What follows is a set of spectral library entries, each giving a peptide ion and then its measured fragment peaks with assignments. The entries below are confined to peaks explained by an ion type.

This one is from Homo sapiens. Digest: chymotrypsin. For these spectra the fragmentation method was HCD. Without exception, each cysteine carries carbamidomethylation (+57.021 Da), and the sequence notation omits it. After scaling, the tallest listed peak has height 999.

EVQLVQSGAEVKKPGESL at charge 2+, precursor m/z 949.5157
201.123 125 a2
211.108 86 b2-H2O
228.134 85 int. VQ
229.118 62 b2
242.150 105 int. QL
257.197 60 int. KK
284.124 86 int. PGE
339.166 554 b3-H2O
341.218 125 int. VQL
357.177 999 b3
371.156 57 int. PGES
442.266 79 a4
452.251 298 b4-H2O
470.261 814 b4
502.251 646 y5
541.334 81 a5
551.319 132 b5-H2O
569.329 310 b5
630.346 450 y6
656.843 65 y13-NH3++
665.354 67 y13++
697.388 77 b6
714.889 154 y14++
758.440 304 y7
771.430 129 y15++
784.420 91 b7
826.949 151 y16-NH3++
835.459 223 y16++
857.509 203 y8
912.480 59 b9
940.510 275 precursor-H2O++
941.009 381 precursor-NH3++
986.551 164 y9
1041.519 65 b10
1057.588 103 y10
1114.610 469 y11
1140.590 56 b11
1201.642 716 y12
1311.688 132 y13-H2O
1312.676 559 y13-NH3
1329.699 812 y13
1396.779 302 b13
1428.768 529 y14
1541.850 174 y15
How sure: 99%

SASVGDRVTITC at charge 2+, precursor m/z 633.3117
131.081 209 a2
159.076 308 b2
179.048 977 y1
228.098 299 b3-H2O
246.108 219 b3
280.096 999 y2
673.323 340 b7
873.440 306 b9
921.445 790 y8
958.530 528 a10
986.525 484 b10
1020.519 206 y9
1059.579 167 a11
1087.572 252 b11
1107.545 331 y10
How sure: 99%